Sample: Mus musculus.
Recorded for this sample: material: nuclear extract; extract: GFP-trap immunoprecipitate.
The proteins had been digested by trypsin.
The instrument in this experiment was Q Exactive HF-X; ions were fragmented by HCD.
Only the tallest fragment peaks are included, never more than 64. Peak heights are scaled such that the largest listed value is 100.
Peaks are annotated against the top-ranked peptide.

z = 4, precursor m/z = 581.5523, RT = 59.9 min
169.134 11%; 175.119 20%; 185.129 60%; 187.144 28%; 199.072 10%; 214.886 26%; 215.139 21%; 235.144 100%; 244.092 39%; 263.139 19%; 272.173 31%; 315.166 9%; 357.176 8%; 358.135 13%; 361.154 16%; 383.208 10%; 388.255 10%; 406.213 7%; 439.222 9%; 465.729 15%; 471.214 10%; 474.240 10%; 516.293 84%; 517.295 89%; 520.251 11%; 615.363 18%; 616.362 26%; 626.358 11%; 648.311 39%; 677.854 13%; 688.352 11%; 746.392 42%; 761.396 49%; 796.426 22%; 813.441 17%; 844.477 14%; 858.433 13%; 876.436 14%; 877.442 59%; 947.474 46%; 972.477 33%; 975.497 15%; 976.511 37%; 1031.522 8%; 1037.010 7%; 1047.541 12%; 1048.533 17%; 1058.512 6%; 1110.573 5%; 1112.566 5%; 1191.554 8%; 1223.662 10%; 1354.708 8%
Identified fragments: 388.26 = y3; 517.30 = y4; 844.48 = y7; 1110.57 = y9; 1223.66 = y10; 1354.71 = y11; 677.85 = y11++; 746.39 = y12++; 1112.57 = y18++; 263.14 = b2; 235.14 = a2; 357.18 = int. ENL; 358.14 = int. NEN; 471.21 = int. NENL
Peptide call: VYNENLVHMIEHAQKELQK
Assignment confidence: 99%
Not ruled out: none close
Modifications: none | Precursor error: +0.4 ppm | Intensity explained: 28% | Bonds covered: 9 of 18 | Residues whose order the peaks leave open: N3-V7, E11-H12, A13-K15, L17-K19